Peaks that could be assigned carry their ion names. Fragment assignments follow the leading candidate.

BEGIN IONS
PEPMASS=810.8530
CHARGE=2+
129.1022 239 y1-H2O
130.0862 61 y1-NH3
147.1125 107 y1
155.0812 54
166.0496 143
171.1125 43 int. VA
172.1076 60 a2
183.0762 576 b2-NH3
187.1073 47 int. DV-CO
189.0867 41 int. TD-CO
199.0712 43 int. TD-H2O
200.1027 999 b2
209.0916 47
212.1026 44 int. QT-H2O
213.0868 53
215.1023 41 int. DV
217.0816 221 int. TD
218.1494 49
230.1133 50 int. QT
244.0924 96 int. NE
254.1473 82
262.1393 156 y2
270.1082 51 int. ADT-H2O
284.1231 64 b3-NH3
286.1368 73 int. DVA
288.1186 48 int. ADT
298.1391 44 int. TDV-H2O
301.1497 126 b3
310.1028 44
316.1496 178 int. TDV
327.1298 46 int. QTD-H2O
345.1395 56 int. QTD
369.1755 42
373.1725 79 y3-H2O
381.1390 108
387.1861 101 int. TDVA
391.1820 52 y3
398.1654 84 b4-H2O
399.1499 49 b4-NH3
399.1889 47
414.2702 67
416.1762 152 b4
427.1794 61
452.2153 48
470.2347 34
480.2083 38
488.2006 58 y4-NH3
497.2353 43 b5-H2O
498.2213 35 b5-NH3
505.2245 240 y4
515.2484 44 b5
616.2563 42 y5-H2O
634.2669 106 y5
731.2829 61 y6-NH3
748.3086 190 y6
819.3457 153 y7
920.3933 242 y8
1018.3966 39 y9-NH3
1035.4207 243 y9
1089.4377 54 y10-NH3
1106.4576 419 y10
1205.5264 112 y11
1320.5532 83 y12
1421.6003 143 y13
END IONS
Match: AQTDVADTANENEDK
Estimated confidence: firm, 99%
Other possibilities: n/a
Calculated monoisotopic mass: 1619.6911 Da; Precursor mass error: +0.2 ppm; Bonds covered: 13 of 14

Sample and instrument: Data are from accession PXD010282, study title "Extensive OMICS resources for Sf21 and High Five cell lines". The study's record names Spodoptera frugiperda and Trichoplusia ni. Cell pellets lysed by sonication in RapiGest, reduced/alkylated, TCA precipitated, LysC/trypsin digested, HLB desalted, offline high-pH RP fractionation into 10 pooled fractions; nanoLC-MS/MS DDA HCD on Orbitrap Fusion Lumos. Sample conditions: strain: Sf21; material: cells; extract: tryptic peptides, high pH reversed-phase prefractionated; method: MaxQuant Andromeda peak list, HCD FTMS. Enzyme: trypsin. Charge deconvolution was applied to those fragments whose charge was readable.